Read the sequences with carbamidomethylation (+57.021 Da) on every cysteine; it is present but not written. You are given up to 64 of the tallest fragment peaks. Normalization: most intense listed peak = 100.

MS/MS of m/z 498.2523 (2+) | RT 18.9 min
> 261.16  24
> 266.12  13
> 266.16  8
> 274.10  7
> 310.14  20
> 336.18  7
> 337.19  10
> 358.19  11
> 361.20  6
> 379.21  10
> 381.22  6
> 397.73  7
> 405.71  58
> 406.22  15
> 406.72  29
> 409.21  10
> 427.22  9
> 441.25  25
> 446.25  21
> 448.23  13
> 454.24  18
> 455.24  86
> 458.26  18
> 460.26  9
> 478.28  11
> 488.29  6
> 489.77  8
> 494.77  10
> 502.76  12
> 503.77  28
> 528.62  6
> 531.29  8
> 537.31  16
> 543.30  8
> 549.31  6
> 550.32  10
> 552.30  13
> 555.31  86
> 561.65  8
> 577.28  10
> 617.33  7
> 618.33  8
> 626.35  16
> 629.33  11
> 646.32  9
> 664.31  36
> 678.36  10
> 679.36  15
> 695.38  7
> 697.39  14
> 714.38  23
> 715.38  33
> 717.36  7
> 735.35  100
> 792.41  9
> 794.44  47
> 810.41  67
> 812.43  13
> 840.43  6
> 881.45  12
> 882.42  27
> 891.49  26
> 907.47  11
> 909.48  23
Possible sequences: {"LFASEAAMR": "99%"}
Mods: none | Elemental formula: C43H70N12O13S | Calculated mass: 994.4906 Da | Error: -0.6 ppm | Matched intensity: 17% | Backbone bonds with an ion: 5 of 8 | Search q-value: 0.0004 | Residues the ladder does not order: A6-R9
Annotated peaks:
448.23	y4
577.28	y5
664.31	y6
735.35	y7
882.42	y8
261.16	b2
Probably co-isolated: HQLVAEPPEELAR [z=3] - b2 266.12, b3 379.21, b4 478.28, y4 488.29, y5 617.33, b6 678.36, y6 714.38

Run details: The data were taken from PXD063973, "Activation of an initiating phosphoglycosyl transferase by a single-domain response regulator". The sample comes from Myxococcus xanthus DK 1622. Sample details: strain: DK1622 background; material: cells. Proteolysis was carried out with trypsin. The peptide ions were fragmented by HCD; the mass spectrometer was Orbitrap Exploris 480.